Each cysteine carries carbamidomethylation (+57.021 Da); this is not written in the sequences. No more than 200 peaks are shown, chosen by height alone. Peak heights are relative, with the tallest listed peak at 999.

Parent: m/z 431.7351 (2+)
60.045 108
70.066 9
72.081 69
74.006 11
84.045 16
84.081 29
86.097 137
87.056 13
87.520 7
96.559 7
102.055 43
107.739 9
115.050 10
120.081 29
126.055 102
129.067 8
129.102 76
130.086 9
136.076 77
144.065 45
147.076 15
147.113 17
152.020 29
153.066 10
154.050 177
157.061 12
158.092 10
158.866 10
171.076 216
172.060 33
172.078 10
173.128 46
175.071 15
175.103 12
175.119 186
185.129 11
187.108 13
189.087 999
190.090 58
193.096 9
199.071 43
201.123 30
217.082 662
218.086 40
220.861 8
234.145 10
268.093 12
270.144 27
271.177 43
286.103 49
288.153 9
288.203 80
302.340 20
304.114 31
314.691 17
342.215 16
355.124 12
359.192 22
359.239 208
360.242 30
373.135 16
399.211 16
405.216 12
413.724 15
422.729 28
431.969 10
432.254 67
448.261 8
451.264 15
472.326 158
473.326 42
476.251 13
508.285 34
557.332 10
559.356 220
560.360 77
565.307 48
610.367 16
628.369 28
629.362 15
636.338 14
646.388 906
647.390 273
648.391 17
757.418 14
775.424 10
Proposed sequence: SESSLALR (very high)
Mods: none; Calculated mass: 861.4556 Da; Precursor mass error: +0.1 ppm; Explained intensity: 77%; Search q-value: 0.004; Residues whose order the peaks leave open: none
Assignments: 60.045 a1 | 84.045 imm(E-18) | 86.097 imm(L/I) | 102.055 imm(E) | 147.076 int(SS-28) | 157.061 int(SS-18) | 158.092 y1-17 | 173.128 int(SL-28) | 175.071 int(SS) | 175.119 y1 | 185.129 int(LA) | 189.087 a2 | 190.090 a2+i | 199.071 b2-18 | 201.123 int(SL) | 217.082 b2 | 218.086 b2+i | 270.144 int(SSL-18) | 271.177 y2-17 | 286.103 b3-18 | 288.153 int(SSL) | 288.203 y2 | 304.114 b3 | 314.691 y6-18^2 | 342.215 y3-17 | 359.192 int(SSLA) | 359.239 y3 | 360.242 y3+i | 373.135 b4-18 | 422.729 precursor-18^2 | 472.326 y4 | 473.326 y4+i | 559.356 y5 | 560.360 y5+i | 629.362 y6-17 | 646.388 y6 | 647.390 y6+i | 648.391 y6+2i | 757.418 y7-18 | 775.424 y7

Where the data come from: Proteolytic enzyme: trypsin.